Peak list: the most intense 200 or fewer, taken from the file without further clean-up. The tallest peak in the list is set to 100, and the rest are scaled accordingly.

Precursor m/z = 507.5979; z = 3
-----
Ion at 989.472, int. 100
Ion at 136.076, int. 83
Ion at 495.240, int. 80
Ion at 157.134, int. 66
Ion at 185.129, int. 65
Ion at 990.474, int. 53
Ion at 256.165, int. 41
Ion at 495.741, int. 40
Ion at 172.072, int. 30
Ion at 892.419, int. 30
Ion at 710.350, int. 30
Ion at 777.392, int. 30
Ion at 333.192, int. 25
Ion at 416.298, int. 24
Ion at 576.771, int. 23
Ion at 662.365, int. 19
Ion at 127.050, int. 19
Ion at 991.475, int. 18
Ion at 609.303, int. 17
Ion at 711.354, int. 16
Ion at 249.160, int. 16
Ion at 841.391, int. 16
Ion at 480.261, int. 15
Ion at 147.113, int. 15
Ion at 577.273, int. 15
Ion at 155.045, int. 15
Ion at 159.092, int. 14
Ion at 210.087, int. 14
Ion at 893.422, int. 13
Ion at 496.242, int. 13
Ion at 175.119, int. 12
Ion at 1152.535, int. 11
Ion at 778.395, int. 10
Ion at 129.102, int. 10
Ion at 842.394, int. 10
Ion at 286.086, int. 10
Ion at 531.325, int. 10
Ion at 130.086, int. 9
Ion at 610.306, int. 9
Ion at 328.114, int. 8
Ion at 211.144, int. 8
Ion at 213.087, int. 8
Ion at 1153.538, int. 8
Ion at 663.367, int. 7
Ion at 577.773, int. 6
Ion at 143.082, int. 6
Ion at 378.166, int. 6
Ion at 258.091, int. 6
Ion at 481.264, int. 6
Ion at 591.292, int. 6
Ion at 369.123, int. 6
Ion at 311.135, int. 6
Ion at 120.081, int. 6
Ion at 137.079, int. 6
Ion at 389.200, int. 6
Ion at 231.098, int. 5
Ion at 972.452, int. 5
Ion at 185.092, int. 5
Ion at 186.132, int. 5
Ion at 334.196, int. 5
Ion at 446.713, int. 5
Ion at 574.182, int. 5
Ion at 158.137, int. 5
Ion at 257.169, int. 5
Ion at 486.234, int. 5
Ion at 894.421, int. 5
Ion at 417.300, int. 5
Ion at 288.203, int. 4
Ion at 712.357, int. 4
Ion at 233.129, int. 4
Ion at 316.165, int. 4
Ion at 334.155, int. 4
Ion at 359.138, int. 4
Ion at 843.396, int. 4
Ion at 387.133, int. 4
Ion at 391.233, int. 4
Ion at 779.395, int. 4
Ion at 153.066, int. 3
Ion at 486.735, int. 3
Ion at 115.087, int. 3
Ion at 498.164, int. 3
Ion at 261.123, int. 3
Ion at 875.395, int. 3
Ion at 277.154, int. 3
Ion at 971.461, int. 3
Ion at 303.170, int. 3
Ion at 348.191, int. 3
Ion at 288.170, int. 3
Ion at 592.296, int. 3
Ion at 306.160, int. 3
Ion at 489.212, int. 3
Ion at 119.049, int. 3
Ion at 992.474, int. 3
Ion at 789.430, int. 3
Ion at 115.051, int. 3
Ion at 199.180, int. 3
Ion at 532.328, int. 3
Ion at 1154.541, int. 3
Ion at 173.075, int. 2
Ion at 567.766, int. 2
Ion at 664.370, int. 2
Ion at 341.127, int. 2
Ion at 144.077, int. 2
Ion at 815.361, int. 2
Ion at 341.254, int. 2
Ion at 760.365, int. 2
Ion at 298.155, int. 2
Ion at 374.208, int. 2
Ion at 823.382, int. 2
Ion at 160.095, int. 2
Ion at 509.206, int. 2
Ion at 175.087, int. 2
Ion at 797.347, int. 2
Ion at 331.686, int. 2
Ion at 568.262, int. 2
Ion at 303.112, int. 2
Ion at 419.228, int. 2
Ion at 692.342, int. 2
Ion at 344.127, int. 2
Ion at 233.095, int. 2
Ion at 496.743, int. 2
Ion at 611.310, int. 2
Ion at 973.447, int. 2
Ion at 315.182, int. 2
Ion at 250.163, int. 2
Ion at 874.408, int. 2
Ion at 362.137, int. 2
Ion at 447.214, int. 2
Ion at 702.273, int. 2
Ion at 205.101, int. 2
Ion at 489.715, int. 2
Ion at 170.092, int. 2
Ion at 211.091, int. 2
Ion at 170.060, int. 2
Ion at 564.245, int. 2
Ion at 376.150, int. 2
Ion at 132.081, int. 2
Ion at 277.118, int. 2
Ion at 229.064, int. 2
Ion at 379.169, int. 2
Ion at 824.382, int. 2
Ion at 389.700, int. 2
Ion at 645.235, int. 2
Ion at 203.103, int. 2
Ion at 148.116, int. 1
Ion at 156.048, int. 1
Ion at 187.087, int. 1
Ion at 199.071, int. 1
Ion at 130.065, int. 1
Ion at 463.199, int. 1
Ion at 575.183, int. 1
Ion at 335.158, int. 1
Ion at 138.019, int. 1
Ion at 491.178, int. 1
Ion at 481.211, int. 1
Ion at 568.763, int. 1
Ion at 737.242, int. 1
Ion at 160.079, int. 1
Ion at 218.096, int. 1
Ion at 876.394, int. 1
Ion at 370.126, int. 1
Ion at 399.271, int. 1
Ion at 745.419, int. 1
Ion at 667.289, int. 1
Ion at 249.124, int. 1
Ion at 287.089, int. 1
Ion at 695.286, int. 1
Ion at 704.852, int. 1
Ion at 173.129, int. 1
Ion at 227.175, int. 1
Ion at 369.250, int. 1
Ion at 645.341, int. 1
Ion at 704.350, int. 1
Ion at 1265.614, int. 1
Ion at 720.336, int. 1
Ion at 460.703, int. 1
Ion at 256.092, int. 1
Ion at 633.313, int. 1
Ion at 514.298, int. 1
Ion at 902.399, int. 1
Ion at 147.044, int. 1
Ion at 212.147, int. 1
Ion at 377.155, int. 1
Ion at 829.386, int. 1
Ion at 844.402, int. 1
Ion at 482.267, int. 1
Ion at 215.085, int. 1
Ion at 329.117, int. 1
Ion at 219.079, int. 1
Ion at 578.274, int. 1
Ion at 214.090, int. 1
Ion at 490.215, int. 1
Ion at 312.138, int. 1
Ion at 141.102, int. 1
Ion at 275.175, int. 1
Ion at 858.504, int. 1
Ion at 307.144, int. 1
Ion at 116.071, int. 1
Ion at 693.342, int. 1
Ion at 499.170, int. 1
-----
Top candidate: IAALYPDDMDKLR, probability 99%
Modified residues: none
Chemical formula: C67H109N17O21S
Calculated mass: 1519.7705 Da
Share of listed intensity explained: 66%
Bonds covered: 12 of 12
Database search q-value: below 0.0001
Protein match: Alpha-1,4 glucan phosphorylase (pygl, A0A8C4IMS3)
Location: 452-464
Protein's organism: Dicentrarchus labrax
Matched peaks: y8 at 989.472; immonium Y at 136.076; y8++ at 495.240; a2 at 157.134; b2 at 185.129; y8 isotope at 990.474; b3 at 256.165; y8++ isotope at 495.741; y7 at 892.419; y6 at 777.392; y3 at 416.298; y9++ at 576.771; y5 at 662.365; y8 2nd isotope at 991.475; internal-LY-CO at 249.160; y9++ isotope at 577.273; y7 isotope at 893.422; y8++ 2nd isotope at 496.242; y1 at 175.119; y9 at 1152.535; y6 isotope at 778.395; y4 at 531.325; internal-PDD at 328.114; internal-PD at 213.087; y9 isotope at 1153.538; y5 isotope at 663.367; y9++ 2nd isotope at 577.773; internal-AA at 143.082; immonium Y isotope at 137.079; y6++ at 389.200; b9-H2O at 972.452; internal-PD-CO at 185.092; b2 isotope at 186.132; y7++ at 446.713; internal-PDDMD at 574.182; a2 isotope at 158.137; b3 isotope at 257.169; y8-H2O++ at 486.234; y7 2nd isotope at 894.421; y3 isotope at 417.300; y2 at 288.203; internal-YP-CO at 233.129; y6 2nd isotope at 779.395; y8-H2O++ isotope at 486.735; internal-AA-CO at 115.087; internal-YP at 261.123; y7-NH3 at 875.395; internal-LY at 277.154; y8-H2O at 971.461; internal-ALY at 348.191; y8 3rd isotope at 992.474; y4 isotope at 532.328; y9 2nd isotope at 1154.541; y9-H2O++ at 567.766; y5 2nd isotope at 664.370; a4 at 341.254; y6-NH3 at 760.365; internal-LYP at 374.208; y5++ at 331.686; y9-H2O++ isotope at 568.262; internal-AALY at 419.228; y8++ 3rd isotope at 496.743; b9-H2O isotope at 973.447; internal-LY-CO isotope at 250.163; y7-H2O at 874.408; y7++ isotope at 447.214; internal-PDDMDK at 702.273; internal-YPD at 376.150; y6++ isotope at 389.700; internal-PDDMD isotope at 575.183; internal-YPDD at 491.178; y9-H2O++ 2nd isotope at 568.763; y7-NH3 isotope at 876.394; y3-NH3 at 399.271; y12++ isotope at 704.852; b4 at 369.250; y5-NH3 at 645.341; y12++ at 704.350; y10 at 1265.614; y10++ at 633.313; b5-H2O at 514.298; internal-YPD isotope at 377.155; internal-PDD isotope at 329.117; y9++ 3rd isotope at 578.274; internal-PD isotope at 214.090

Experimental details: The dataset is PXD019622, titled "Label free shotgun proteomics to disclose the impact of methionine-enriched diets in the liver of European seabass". Taxonomy: Dicentrarchus labrax. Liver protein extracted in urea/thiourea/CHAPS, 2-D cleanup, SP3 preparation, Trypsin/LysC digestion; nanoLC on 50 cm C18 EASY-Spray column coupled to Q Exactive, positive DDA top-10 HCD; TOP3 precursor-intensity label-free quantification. Sample conditions: material: liver; time: 85 days of feeding. Enzymatic digestion was performed using trypsin. Spectra from Q Exactive.